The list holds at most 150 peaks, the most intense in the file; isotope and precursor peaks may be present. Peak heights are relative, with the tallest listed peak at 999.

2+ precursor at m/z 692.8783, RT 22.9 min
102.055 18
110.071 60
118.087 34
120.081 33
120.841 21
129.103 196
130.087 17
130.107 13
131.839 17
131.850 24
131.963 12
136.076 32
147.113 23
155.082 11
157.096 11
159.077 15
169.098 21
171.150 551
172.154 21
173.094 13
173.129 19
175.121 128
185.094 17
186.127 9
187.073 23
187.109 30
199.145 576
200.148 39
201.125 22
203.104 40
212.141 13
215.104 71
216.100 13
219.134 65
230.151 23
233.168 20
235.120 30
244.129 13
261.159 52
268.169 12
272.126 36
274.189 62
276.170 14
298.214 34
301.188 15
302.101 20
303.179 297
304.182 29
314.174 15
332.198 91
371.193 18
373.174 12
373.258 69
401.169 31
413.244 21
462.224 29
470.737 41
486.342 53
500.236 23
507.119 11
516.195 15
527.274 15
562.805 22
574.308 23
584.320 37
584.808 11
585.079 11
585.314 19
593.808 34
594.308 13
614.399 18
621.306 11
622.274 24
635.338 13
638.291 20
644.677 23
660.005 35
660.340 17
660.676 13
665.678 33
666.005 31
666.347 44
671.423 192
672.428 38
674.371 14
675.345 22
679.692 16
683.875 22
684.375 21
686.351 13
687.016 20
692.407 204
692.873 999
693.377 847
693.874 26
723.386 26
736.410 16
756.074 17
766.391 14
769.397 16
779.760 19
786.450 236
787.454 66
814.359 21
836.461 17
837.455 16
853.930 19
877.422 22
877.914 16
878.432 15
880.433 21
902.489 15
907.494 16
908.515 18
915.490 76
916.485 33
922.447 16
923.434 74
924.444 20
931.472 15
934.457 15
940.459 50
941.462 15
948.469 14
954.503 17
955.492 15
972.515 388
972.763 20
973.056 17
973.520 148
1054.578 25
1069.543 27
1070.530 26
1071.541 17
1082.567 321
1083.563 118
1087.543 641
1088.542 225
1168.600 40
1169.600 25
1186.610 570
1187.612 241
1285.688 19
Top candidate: VVVDGEDGQIVVR
Est. probability: 99%
Alternatives: none in contention
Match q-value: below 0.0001
Source protein: ATP-dependent Clp protease ATP-binding subunit ClpC (SAMN02745219_02750, A0A1M6JZ95)
Protein positions: 798-810
Neutral mass: 1383.742 Da
Residues the ladder does not order: none
What each peak is: 102.055 immonium E, 159.077 internal GE-28, 171.150 a2, 172.154 a2 13C, 175.121 y1, 187.073 internal GE, 187.109 internal VD-28, 199.145 b2, 200.148 b2 13C, 215.104 internal VD, 272.126 internal VDG, 274.189 y2, 298.214 b3, 302.101 internal DGE, 314.174 internal VVD, 371.193 internal VVDG, 373.258 y3, 401.169 internal VDGE, 413.244 b4, 486.342 y4, 584.808 y11-18^2, 593.808 y11^2, 594.308 y11^2 13C, 614.399 y5, 671.423 y6, 672.428 y6 13C, 683.875 precursor-18^2, 684.375 precursor-18^2 13C, 692.873 precursor^2, 693.377 precursor^2 13C, 693.874 precursor^2 13C2, 786.450 y7, 787.454 y7 13C, 915.490 y8, 954.503 y9-18, 955.492 y9-17, 972.515 y9, 973.520 y9 13C, 1087.543 y10, 1088.542 y10 13C, 1168.600 y11-18, 1169.600 y11-18 13C, 1186.610 y11, 1187.612 y11 13C, 1285.688 y12

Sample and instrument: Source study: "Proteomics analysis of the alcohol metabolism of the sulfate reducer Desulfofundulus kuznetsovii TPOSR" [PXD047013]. The sample is from Desulfofundulus sp. TPOSR. Experimental condition: strain: TPOSR (DSM 110707); genome: GCF_011393055.1; material: cells; treatment: lactate (20 mM) as electron donor; time: mid-exponential phase. Digestion enzyme: trypsin. Instrument: Orbitrap Exploris 480, HCD.